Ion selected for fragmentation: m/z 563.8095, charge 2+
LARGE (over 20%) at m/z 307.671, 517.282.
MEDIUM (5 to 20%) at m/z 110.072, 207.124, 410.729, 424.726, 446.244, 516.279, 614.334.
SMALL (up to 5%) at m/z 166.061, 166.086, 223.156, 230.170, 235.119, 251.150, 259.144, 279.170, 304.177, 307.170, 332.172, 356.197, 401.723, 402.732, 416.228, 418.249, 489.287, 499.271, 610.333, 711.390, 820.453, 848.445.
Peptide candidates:
  [+229.1629]-SEAPPHIF - 99%
Precursor mass error: +2.0 ppm | Explained intensity: 76% | Termini: one end was not made by the enzyme
Interpreted peaks: b3 (517.282) | immonium H (110.072) | b2 (446.244) | b4 (614.334) | int. PH-CO (207.124) | b6 2+ (424.726) | a3 (489.287) | int. PH (235.119) | a2 (418.249) | whole tag (230.170) | y2 (279.170) | a6 (820.453) | b3-H2O (499.271) | int. PPH (332.172) | int. HI (251.150) | b6 (848.445) | y5 (610.333) | int. HI-CO (223.156) | y1 (166.086) | b5 (711.390) | y3 (416.228)

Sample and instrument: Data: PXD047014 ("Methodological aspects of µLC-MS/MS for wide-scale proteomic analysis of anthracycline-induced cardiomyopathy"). Organism(s): Oryctolagus cuniculus. The sample: strain: New Zealand White; material: left ventricular myocardium; tmt channels: daunorubicin-treated and saline control, 3 animals each. Digestion protease: trypsin. The peptide ions were fragmented by HCD; the mass spectrometer was Q Exactive.